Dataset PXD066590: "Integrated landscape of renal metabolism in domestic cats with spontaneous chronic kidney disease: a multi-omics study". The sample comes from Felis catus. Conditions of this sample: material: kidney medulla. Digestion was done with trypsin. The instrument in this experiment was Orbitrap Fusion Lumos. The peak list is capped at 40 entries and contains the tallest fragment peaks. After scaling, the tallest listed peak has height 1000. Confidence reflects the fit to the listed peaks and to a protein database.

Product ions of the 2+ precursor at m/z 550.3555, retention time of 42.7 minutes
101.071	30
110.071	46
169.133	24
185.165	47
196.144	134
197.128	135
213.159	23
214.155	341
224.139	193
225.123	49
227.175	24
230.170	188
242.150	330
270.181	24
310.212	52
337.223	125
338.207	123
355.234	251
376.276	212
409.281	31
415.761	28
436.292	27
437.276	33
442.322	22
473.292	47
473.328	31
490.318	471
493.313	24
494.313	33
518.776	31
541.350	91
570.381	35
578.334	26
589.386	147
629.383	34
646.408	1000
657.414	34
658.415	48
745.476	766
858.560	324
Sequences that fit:
* QLIVGVNK[+229.1629] (very high, 98%)
Modified residues: a TMT 6/10/11-plex tag on K8; Molecular formula: C47[13C]4H91N12[15N]O13; Calculated monoisotopic mass: 1098.6964 Da; Mass error: +0.1 ppm; Matched intensity: 87%; Bond coverage: 6 of 7; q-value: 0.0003; Precursor neutral mass: 1098.696 Da; Stretches of unproven order: Q1-L2
Fragment matches:
m/z 376.276: y1 +K[+229.1629]
m/z 490.318: y2 +N
m/z 589.386: y3 +V
m/z 646.408: y4 +G
m/z 745.476: y5 +V
m/z 858.560: y6 +I
m/z 242.150: b2 +QL
m/z 355.234: b3 +I
m/z 473.292: y2-NH3
m/z 629.383: y4-NH3
m/z 224.139: b2-H2O
m/z 225.123: b2-NH3
m/z 337.223: b3-H2O
m/z 338.207: b3-NH3
m/z 436.292: b4-H2O
m/z 437.276: b4-NH3
m/z 493.313: b5-H2O
m/z 101.071: a1
m/z 214.155: a2
m/z 541.350: parent-H2O++
m/z 185.165: internal IV-CO
m/z 213.159: internal IV
m/z 227.175: internal LI
m/z 270.181: internal IVG
m/z 230.170: tag ion